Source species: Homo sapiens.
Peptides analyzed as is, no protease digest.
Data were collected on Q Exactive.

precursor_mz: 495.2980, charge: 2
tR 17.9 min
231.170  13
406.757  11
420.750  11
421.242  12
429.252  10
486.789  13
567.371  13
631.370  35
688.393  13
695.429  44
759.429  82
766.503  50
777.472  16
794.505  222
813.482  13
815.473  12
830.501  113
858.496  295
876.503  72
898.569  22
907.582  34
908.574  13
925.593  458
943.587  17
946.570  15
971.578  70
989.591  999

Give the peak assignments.
y2 +VL: 231.170
b5: 631.370
b6 +G: 688.393
b7 +A: 759.429
b8 +V: 858.496
b5-CH4SO: 567.371
b7-CH4SO: 695.429
b8-H2O^2+: 420.750
b8-NH3^2+: 421.242
a8: 830.501
parent-NH3^2+: 486.789
parent: 989.591

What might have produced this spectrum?
RAM[Oxidation]KKGAVL (secure, 99%)